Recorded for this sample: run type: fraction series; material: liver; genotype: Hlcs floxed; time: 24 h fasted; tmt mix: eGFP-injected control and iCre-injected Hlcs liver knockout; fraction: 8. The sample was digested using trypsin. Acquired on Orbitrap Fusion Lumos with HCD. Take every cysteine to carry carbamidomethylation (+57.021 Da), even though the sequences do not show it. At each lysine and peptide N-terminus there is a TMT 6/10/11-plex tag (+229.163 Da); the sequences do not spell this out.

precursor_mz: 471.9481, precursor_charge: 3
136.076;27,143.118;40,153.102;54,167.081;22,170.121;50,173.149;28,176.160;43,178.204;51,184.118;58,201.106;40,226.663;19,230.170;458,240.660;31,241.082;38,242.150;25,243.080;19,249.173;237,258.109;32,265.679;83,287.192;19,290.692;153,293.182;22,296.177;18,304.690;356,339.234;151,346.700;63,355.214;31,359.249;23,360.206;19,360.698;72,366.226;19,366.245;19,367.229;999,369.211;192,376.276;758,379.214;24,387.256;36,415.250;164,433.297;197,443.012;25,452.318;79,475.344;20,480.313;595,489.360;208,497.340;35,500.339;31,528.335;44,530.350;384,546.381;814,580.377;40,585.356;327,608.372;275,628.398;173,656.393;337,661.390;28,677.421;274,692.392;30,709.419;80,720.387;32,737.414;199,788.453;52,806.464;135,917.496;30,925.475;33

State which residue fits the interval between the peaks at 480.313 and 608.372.
The spacing of 128.059 matches glutamine (Q), whose residue mass is 128.059.

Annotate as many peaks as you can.
b1++ at 184.118; tag ion at 230.170; b2++ at 240.660; int LQ at 242.150; int QE at 258.109; b3-NH3++ at 296.177; b3++ at 304.690; a1 at 339.234; y1-NH3 at 359.249; b4-H2O++ at 360.206; b4-NH3++ at 360.698; b1 at 367.229; b4++ at 369.211; y1 at 376.276; a2 at 452.318; b2 at 480.313; y2 at 489.360; y3 at 546.381; a3 at 580.377; b3 at 608.372; y4 at 677.421; a4 at 709.419; b4-NH3 at 720.387; b4 at 737.414; y5-H2O at 788.453; y5 at 806.464; y6-NH3 at 917.496; b6 at 925.475

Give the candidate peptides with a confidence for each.
HLQEMGLK, 0.99
Probable co-eluting peptide: GQIGAPMPGK (3+, m/z 471.95): b2 at 415.250; y2 at 433.297; b3 at 528.335; y3 at 530.350; b4 at 585.356; b5 at 656.393; y4 at 661.390